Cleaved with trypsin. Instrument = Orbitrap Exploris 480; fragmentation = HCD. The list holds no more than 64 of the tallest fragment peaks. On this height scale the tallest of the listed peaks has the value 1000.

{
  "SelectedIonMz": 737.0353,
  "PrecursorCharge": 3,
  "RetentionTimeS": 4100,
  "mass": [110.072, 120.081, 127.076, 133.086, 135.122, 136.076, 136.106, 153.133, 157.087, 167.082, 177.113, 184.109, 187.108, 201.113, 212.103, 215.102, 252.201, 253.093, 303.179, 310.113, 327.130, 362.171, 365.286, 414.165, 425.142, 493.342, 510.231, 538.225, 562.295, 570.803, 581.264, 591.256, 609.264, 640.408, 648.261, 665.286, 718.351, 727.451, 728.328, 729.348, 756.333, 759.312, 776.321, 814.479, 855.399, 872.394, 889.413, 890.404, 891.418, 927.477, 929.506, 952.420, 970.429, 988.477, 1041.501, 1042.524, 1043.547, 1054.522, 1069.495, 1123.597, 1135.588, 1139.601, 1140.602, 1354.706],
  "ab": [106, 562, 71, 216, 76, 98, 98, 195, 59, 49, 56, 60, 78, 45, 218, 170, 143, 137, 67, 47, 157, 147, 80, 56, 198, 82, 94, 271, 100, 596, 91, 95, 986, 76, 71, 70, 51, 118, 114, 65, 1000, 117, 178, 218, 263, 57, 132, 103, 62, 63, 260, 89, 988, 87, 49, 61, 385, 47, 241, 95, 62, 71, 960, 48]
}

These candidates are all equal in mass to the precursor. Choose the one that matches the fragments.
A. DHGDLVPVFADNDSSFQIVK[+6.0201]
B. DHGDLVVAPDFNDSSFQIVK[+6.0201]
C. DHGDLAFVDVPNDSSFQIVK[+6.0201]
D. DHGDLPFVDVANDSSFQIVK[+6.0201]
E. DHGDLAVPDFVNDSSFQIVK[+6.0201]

The answer is C, DHGDLAFVDVPNDSSFQIVK[+6.0201]. The b and y ion matches total 13 for A, 13 for B, 21 for C, 13 for D and 14 for E.

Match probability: 0.99
Peak assignments: y1 = 153.13, y2 = 252.20, y3 = 365.29, y4 = 493.34, y5 = 640.41, y6 = 727.45, y7 = 814.48, y8 = 929.51, y9 = 1043.55, y10 = 1140.60, y10++ = 570.80, y12 = 1354.71, b2 = 253.09, b3 = 310.11, b4 = 425.14, b5 = 538.23, b6 = 609.26, b7 = 756.33, b8 = 855.40, b9 = 970.43, b10 = 1069.50, y1-H2O = 135.12, y1-NH3 = 136.11, y10-NH3++ = 562.30, b6-H2O = 591.26, b9-H2O = 952.42, a5 = 510.23, a6 = 581.26, a10 = 1041.50, int PN-CO = 184.11, int VD-CO = 187.11, int PN = 212.10, int VD = 215.10, int PND = 327.13, int FVD = 362.17, int PNDS = 414.17, int PNDSSF = 648.26, imm. H = 110.07, imm. F = 120.08